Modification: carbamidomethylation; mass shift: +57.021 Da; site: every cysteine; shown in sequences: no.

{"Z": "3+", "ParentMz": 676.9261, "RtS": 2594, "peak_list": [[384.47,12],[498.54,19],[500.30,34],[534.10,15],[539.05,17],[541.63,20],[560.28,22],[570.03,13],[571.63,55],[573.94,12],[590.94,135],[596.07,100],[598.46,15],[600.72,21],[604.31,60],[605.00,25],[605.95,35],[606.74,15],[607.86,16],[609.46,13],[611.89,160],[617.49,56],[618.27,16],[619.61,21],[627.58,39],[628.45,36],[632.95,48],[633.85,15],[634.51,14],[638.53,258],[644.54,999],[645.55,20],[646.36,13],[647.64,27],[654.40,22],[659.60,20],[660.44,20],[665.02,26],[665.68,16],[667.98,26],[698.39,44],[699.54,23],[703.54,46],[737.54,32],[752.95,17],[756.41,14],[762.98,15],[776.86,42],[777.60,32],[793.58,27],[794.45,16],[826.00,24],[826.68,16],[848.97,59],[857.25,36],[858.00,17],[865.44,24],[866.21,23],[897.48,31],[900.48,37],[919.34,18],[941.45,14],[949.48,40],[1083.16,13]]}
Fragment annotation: y4 at 500.30 | y6 at 698.39 | y7 at 865.44 | y10²⁺ at 590.94 | y13²⁺ at 826.00 | y15²⁺ at 949.48 | y12-H3PO4²⁺ at 703.54 | y13-H3PO4²⁺ at 776.86 | y15-H3PO4²⁺ at 900.48 | b10-H3PO4²⁺ at 617.49 | precursor-H3PO4³⁺ at 644.54 | y6 iso1 at 699.54
Leading candidate: MSCFS[Phospho]RPSMS[Phospho]PTPLDR
Probability correct: 0.60
Competing matches: MSCFSRPS[Phospho]MS[Phospho]PTPLDR 0.20; MS[Phospho]CFSRPSMS[Phospho]PTPLDR 0.05
The peaks do not settle the modification site.
From protein: Serine/arginine repetitive matrix protein 2 (Srrm2, Q8BTI8)
Species: Mus musculus

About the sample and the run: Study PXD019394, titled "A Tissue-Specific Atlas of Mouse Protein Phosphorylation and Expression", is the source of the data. Organism(s): Mus musculus. Conditions of this sample: run type: fraction series; material: testis; extract: phosphopeptides, SCX-IMAC enrichment; fraction: 4. Enzymatic digestion was performed using trypsin. Spectra were acquired by CID fragmentation; the instrument was LTQ Orbitrap. Fragment m/z values are accurate only to about 0.5.